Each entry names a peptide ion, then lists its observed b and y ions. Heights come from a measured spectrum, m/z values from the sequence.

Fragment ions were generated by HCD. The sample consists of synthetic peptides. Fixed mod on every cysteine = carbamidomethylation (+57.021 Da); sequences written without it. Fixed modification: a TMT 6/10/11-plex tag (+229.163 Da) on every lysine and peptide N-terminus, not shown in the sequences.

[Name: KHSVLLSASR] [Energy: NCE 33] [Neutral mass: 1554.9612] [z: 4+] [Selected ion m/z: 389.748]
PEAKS
175.119(330) y(1)
242.167(50) b(2)^3
262.151(70) y(2)
267.156(20) y(5)^2
271.178(130) b(3)^3
294.218(80) b(1)^2
304.201(20) b(4)^3
333.188(150) y(3)
362.747(320) b(2)^2
406.263(999) b(3)^2
420.220(819) y(4)
455.797(859) b(4)^2
512.339(430) b(5)^2
533.304(380) y(5)
568.881(20) b(6)^2
587.428(30) b(1)
646.388(130) y(6)
//

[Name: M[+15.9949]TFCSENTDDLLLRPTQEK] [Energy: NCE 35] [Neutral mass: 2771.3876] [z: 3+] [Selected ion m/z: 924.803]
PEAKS
376.276(569) y(1)
377.206(100) b(1)
416.242(80) y(5)^2
478.253(80) b(2)
505.318(130) y(2)
625.322(60) b(3)
633.377(110) y(3)
663.919(999) y(9)^2
721.432(559) y(10)^2
734.425(90) y(4)
778.946(90) y(11)^2
785.352(50) b(4)
829.470(60) y(12)^2
831.477(779) y(5)
886.491(170) y(13)^2
987.578(50) y(6)
994.529(170) y(15)^2
1001.427(40) b(6)
1074.544(180) y(16)^2
1148.078(310) y(17)^2
1198.602(250) y(18)^2
1199.067(230) b(18)^2
1326.831(100) y(9)
1446.571(70) b(10)
1771.975(60) y(13)
//

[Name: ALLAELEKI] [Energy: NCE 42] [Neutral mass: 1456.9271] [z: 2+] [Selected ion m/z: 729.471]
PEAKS
301.207(999) b(1)
414.291(949) b(2)
489.360(370) y(2)
527.375(619) b(3)
598.413(410) b(4)
618.402(230) y(3)
663.924(70) b(8)^2
727.455(549) b(5)
731.486(210) y(4)
840.539(190) b(6)
860.529(130) y(5)
931.566(260) y(6)
969.582(160) b(7)
1044.650(130) y(7)
1157.734(70) y(8)
//

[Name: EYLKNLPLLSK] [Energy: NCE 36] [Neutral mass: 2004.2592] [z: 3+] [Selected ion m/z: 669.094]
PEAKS
359.213(120) b(1)
376.276(140) y(1)
393.768(40) y(5)^2
463.308(290) y(2)
496.813(160) b(4)^2
522.276(100) b(2)
553.834(819) b(5)^2
576.392(280) y(3)
610.376(869) b(6)^2
635.360(70) b(3)
658.903(70) b(7)^2
685.960(70) y(8)^2
689.476(130) y(4)
715.445(240) b(8)^2
742.502(50) y(9)^2
771.987(110) b(9)^2
786.529(999) y(5)
815.503(50) b(10)^2
824.034(110) y(10)^2
899.613(80) y(6)
992.618(30) b(4)
1013.656(80) y(7)
1106.661(100) b(5)
1219.745(70) b(6)
1429.882(20) b(8)
//

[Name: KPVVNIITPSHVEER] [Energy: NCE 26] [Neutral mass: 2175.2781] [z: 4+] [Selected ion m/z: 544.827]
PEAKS
175.119(40) y(1)
294.218(80) b(1)^2
304.162(90) y(2)
335.169(120) y(5)^2
378.685(20) y(6)^2
392.278(40) b(3)^2
427.212(450) y(7)^2
433.204(70) y(3)
441.812(60) b(4)^2
477.736(150) y(8)^2
498.834(559) b(5)^2
532.273(140) y(4)
549.012(80) b(11)^3
555.376(999) b(6)^2
582.034(30) b(12)^3
611.918(370) b(7)^2
625.049(110) b(13)^3
662.442(410) b(8)^2
668.063(40) b(14)^3
669.331(90) y(5)
754.484(80) b(10)^2
756.363(60) y(6)
795.436(50) y(14)^2
853.416(509) y(7)
954.464(230) y(8)
1067.548(30) y(9)
//

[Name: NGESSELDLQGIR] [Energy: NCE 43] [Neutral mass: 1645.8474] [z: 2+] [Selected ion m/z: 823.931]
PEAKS
175.119(649) y(1)
288.203(70) y(2)
344.213(340) b(1)
345.224(160) y(3)
401.235(160) b(2)
473.283(100) y(4)
530.277(290) b(3)
586.367(999) y(5)
617.309(150) b(4)
701.394(50) y(6)
704.341(130) b(5)
814.478(70) y(7)
833.384(310) b(6)
943.521(20) y(8)
946.468(50) b(7)
1030.553(30) y(9)
1061.495(320) b(8)
1117.585(60) y(10)
1174.579(40) b(9)
1246.627(10) y(11)
1303.649(30) y(12)
//

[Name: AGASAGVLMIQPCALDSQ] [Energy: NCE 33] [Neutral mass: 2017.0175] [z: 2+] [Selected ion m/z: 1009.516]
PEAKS
147.076(130) y(1)
234.108(210) y(2)
301.207(60) b(1)
358.229(40) b(2)
429.266(160) b(3)
462.219(60) y(4)
516.298(120) b(4)
533.257(60) y(5)
587.335(180) b(5)
644.357(270) b(6)
693.287(30) y(6)
743.425(819) b(7)
790.340(739) y(7)
856.509(969) b(8)
918.399(60) y(8)
987.549(999) b(9)
1031.483(10) y(9)
1100.634(709) b(10)
1228.692(859) b(11)
1485.776(10) b(13)
1556.813(20) b(14)
//

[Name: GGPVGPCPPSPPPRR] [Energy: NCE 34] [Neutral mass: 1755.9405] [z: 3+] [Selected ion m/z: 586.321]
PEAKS
175.119(370) y(1)
263.166(20) y(4)^2
287.192(20) b(1)
311.693(280) y(5)^2
344.213(90) b(2)
355.209(30) y(6)^2
403.735(90) y(7)^2
452.262(999) y(8)^2
525.326(70) y(4)
532.277(30) y(9)^2
540.334(490) b(4)
580.803(120) y(10)^2
597.356(829) b(5)
609.314(80) y(11)^2
622.378(230) y(5)
707.375(30) y(13)^2
709.410(60) y(6)
735.885(40) y(14)^2
791.922(260) b(14)^2
806.463(270) y(7)
854.439(509) b(7)
903.516(220) y(8)
1063.547(30) y(9)
1135.577(30) b(10)
//

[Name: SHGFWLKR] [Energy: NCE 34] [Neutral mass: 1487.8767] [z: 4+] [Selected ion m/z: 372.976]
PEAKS
175.119(270) y(1)
227.634(889) b(2)^2
256.145(300) b(3)^2
266.692(40) y(2)^2
317.202(310) b(1)
323.234(270) y(3)^2
329.679(60) b(4)^2
391.568(80) y(7)^3
416.274(929) y(4)^2
422.719(40) b(5)^2
438.929(20) b(7)^3
454.261(100) b(2)
479.261(10) b(6)^2
489.808(410) y(5)^2
511.283(240) b(3)
518.319(999) y(6)^2
586.848(30) y(7)^2
645.461(10) y(3)
658.351(70) b(4)
//

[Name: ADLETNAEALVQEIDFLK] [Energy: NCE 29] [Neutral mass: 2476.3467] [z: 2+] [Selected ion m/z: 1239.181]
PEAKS
301.207(150) b(1)
376.276(649) y(1)
416.234(649) b(2)
489.360(270) y(2)
529.318(210) b(3)
636.428(999) y(3)
658.361(460) b(4)
751.455(370) y(4)
759.409(210) b(5)
864.539(260) y(5)
873.452(270) b(6)
944.489(320) b(7)
993.582(240) y(6)
1073.531(519) b(8)
1121.640(440) y(7)
1144.568(490) b(9)
1220.709(370) y(8)
1257.652(500) b(10)
1333.793(250) y(9)
1356.721(480) b(11)
1404.830(300) y(10)
1484.779(130) b(12)
1533.873(170) y(11)
1604.910(140) y(12)
1613.822(140) b(13)
1718.953(100) y(13)
1726.906(90) b(14)
1820.000(140) y(14)
1841.933(250) b(15)
1949.043(60) y(15)
1989.001(50) b(16)
//

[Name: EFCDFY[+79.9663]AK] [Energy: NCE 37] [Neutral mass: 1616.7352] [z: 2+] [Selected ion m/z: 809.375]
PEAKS
359.213(999) b(1)
376.276(669) y(1)
447.313(410) y(2)
506.281(350) b(2)
666.312(170) b(3)
690.343(190) y(3)
781.339(949) b(4)
837.411(420) y(4)
928.407(240) b(5)
952.438(130) y(5)
1112.469(70) y(6)
1171.437(120) b(6)
1242.474(80) b(7)
1259.537(120) y(7)
//